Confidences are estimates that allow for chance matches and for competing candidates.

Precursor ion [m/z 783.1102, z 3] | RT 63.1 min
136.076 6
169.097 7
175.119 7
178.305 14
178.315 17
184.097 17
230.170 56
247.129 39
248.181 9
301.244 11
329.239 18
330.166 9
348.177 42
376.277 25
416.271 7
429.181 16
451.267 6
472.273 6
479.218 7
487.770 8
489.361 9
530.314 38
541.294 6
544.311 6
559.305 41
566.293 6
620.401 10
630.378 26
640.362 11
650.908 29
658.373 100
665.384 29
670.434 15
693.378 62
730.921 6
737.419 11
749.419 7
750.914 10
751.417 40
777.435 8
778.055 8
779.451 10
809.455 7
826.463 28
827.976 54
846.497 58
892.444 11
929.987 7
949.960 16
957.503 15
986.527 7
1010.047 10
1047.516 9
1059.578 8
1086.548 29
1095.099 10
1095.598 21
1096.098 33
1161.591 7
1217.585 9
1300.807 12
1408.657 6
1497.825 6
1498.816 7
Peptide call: (tmt)-VSNYPPC(cam)PK(tmt)PEMIK(tmt) (very high)
PTMs: a TMT 6/10/11-plex tag on the N-terminus, carbamidomethylation on C7, a TMT 6/10/11-plex tag on K9 and a TMT 6/10/11-plex tag on K14
Formula: C98[13C]12H178N21[15N]3O27S2
Mass error: +1.7 ppm
Explained intensity: 45%
Bonds covered: 11 of 13
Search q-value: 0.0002
Measured neutral mass: 2346.309 Da
Residues the ladder does not order: P8-K9, P10-E11
Matched peaks: 136.076 [Y immonium], 230.170 [whole tag], 301.244 [a1], 329.239 [b1], 376.277 [y1], 416.271 [b2], 489.361 [y2], 530.314 [b3], 620.401 [y3], 650.908 [y7²⁺], 665.384 [a4], 693.378 [b4], 730.921 [y8²⁺], 751.417 [b9²⁺], 777.435 [precursor-NH3³⁺], 779.451 [y9²⁺], 809.455 [internal PPC(cam)PK(tmt)], 827.976 [y10²⁺], 846.497 [y5], 929.987 [b12²⁺], 986.527 [b13²⁺], 1010.047 [y13²⁺], 1047.516 [b7], 1300.807 [y7]

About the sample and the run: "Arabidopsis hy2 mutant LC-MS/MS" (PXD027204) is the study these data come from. Biological source: Arabidopsis thaliana. Recorded for this sample: strain: Col-4; material: seedlings; genotype: wild type; medium: half-strength Murashige and Skoog, 1% sucrose, agar; fraction: 5. Enzyme used for proteolysis: trypsin. The peptide ions were fragmented by HCD; the mass spectrometer was Orbitrap Fusion Lumos.